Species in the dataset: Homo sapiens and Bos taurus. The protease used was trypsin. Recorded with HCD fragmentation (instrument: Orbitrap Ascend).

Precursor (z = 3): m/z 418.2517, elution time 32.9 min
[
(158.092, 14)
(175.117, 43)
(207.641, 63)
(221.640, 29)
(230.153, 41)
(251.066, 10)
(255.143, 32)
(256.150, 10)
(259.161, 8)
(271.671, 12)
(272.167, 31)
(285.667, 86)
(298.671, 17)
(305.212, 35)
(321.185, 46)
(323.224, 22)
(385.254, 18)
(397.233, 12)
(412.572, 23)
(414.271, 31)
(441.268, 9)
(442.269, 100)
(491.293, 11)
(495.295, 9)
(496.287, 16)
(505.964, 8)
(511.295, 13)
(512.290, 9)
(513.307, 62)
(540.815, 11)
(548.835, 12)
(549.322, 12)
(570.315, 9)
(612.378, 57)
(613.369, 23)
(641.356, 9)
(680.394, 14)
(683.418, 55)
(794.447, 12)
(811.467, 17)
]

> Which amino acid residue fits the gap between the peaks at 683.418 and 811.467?
The gap amounts to 128.049; the matching residue is glutamine (Q) at residue mass 128.059.

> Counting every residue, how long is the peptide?
8 residues.

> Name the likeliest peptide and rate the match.
[TMTpro]-HQAVQLPR
Estimated confidence: 99%

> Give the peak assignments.
158.092 = y1-NH3 | 175.117 = y1 | 221.640 = b1++ | 255.143 = y2-NH3 | 272.167 = y2 | 285.667 = b2++ | 305.212 = cleaved tag | 321.185 = b3++ | 385.254 = y3 | 412.572 = prec-NH3+++ | 414.271 = a1 | 442.269 = b1 | 491.293 = b6++ | 496.287 = y4-NH3 | 513.307 = y4 | 612.378 = y5 | 613.369 = a3 | 641.356 = b3 | 683.418 = y6 | 794.447 = y7-NH3 | 811.467 = y7

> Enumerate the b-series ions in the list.
b1, b2, b3 and b6.

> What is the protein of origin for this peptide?
Polypyrimidine tract-binding protein 3 (PTBP3, O95758, Homo sapiens), residues 432 to 439; the same sequence is also encoded elsewhere (other genes: 2).

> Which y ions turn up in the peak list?
y1, y2, y3, y4, y5, y6 and y7.